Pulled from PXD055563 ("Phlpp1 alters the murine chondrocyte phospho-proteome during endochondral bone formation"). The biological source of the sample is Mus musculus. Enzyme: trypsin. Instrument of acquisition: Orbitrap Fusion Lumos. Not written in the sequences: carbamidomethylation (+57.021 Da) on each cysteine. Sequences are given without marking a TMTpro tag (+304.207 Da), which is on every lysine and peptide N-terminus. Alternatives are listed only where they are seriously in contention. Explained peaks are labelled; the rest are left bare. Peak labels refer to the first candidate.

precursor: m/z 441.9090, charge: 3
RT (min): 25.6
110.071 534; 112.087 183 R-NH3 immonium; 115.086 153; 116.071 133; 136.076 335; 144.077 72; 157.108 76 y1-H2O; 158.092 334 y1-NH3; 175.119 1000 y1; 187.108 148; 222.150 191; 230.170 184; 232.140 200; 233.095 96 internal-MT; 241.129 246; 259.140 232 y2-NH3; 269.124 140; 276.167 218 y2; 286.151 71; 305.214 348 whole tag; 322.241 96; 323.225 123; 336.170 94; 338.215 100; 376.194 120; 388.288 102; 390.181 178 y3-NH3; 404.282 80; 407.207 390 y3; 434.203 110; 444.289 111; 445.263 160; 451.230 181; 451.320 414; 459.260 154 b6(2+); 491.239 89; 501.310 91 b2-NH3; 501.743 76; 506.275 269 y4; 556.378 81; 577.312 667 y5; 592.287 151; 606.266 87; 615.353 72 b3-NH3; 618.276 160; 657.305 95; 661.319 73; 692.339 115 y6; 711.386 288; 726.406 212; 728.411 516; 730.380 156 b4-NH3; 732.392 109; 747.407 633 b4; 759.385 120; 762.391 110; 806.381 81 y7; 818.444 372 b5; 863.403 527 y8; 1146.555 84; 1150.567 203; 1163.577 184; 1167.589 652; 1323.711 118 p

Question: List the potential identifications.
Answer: RGNDAVMTR [firm, 99%]

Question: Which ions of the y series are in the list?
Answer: y1, y2, y3, y4, y5, y6, y7 and y8.

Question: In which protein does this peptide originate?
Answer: Iron-responsive element-binding protein 2 (Ireb2, Q811J3), residues 788 to 796.

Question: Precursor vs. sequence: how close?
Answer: Computed m/z 441.9089, giving +0.2 ppm error.